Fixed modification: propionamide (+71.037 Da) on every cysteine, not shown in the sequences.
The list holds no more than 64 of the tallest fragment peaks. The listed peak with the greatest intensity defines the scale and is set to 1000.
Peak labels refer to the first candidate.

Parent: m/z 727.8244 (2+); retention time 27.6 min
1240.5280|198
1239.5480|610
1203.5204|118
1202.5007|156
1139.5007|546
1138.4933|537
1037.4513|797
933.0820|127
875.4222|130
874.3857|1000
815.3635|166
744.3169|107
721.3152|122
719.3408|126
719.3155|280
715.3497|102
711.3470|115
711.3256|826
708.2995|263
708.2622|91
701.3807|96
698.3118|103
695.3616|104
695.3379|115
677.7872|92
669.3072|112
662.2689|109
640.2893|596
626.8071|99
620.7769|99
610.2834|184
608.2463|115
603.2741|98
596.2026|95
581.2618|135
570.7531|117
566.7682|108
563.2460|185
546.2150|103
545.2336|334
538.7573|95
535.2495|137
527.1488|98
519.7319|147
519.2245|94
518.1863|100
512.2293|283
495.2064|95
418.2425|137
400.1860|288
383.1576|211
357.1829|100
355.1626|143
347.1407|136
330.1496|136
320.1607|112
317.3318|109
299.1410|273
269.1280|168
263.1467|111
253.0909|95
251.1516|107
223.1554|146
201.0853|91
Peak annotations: 400.1860 -> b4-18, 495.2064 -> y3-17, 512.2293 -> y3, 519.2245 -> y7^2, 563.2460 -> b5-18, 581.2618 -> b5, 640.2893 -> y4, 711.3256 -> y5, 719.3155 -> p-17^2, 744.3169 -> b6, 815.3635 -> b7, 874.3857 -> y6, 1037.4513 -> y7, 1138.4933 -> y8, 1139.5007 -> y8 isotope, 1239.5480 -> y9
Top candidate: SQTTYYAQCYR
Estimated probability: 0.99
PTMs: only the fixed ones
Chemical formula: C63H91N17O21S
Theoretical neutral mass: 1453.6296 Da
Error: +3.2 ppm
Matched intensity: 51%
Bond coverage: 7 of 10
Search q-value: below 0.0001
Organism: Homo sapiens
Neutral mass: 1453.634 Da

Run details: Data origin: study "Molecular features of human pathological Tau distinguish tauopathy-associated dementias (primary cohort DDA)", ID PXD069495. Material from Homo sapiens was analysed. Sample conditions: material: cerebral cortex; clinical group: Alzheimer disease; extract: sarkosyl-insoluble fraction. The protein sample was treated with trypsin for digestion. Instrument: timsTOF Pro.